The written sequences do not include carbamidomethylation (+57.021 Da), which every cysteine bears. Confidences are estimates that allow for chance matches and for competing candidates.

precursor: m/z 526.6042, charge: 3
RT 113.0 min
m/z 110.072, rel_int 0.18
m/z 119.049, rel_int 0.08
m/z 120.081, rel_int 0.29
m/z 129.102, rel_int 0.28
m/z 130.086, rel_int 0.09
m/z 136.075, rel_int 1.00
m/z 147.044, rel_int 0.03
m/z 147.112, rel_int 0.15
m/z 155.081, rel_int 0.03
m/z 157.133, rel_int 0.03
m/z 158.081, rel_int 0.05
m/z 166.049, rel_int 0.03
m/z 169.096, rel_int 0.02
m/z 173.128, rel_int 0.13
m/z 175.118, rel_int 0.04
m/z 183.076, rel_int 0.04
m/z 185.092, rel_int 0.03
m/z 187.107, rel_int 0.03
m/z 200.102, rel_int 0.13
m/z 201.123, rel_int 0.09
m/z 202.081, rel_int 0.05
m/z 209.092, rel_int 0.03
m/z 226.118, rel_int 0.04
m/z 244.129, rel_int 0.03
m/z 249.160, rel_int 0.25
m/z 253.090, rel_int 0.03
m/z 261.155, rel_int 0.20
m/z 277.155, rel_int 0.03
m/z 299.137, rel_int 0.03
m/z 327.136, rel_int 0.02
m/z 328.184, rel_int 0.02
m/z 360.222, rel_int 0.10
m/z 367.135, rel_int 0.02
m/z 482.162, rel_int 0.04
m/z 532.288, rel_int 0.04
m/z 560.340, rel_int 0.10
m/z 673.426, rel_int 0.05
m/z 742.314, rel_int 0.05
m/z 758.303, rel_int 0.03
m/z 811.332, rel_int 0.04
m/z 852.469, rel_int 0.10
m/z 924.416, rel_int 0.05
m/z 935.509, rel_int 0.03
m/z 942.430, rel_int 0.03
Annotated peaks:
ion	m/z
y(1)	147.112
y(2)	261.155
y(3)	360.222
y(5)	560.340
y(6)	673.426
y(8)	935.509
b(2)	277.155
b(6)	758.303
y(1)-H2O	129.102
y(1)-NH3	130.086
y(2)-NH3	244.129
a(2)	249.160
int. LS-CO	173.128
int. LS	201.123
int. DNH	367.135
int. DNHD	482.162
imm(H)	110.072
imm(F)	120.081
imm(Y)	136.075
Proposed sequence: YLDNHDFLSIVNK (confidence 99%)
Mods: none
Formula: C72H108N18O22
Monoisotopic mass: 1576.7886 Da
Precursor mass error: +1.4 ppm
Intensity explained: 75%
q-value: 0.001
Measured neutral mass: 1576.791 Da
Order taken from the database: Y1-L2, D3-H5, S9-I10

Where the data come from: Protease used: trypsin. Measurements were performed with Q Exactive Plus as the instrument.